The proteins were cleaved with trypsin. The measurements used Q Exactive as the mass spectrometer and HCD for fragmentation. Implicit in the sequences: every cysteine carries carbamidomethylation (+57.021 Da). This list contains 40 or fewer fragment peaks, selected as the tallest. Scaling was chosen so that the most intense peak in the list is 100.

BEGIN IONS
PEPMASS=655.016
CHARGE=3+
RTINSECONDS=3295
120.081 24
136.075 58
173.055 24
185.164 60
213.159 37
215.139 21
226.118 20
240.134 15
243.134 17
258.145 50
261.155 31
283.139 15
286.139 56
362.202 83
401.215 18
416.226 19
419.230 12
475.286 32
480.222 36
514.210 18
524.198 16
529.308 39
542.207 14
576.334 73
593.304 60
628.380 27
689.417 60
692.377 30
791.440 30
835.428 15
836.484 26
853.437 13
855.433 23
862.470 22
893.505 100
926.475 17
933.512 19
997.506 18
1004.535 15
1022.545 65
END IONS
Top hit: VIAEAPQGSIAAYVISM[+15.9949]AR
Est. probability: 0.90
Close rivals: none
Formula: C86H143N23O27S
Cleavages seen: 8 of 18
Precursor neutral mass: 1962.026 Da
Identified fragments:
* 185.164 = a_2
* 593.304 = y_5
* 136.075 = imm Y
* 258.145 = internal GSI
* 529.308 = y_5-CH4SO
* 213.159 = b_2
* 480.222 = y_4
* 692.377 = y_6
* 791.440 = y_7-CH4SO
* 855.433 = y_7
* 862.470 = y_8-CH4SO
* 416.226 = y_4-CH4SO
* 933.512 = y_9-CH4SO
* 997.506 = y_9
* 926.475 = y_8
* 240.134 = internal GSI-H2O
* 283.139 = internal PQG
* 835.428 = b_9-H2O
* 853.437 = b_9
* 419.230 = internal IAAY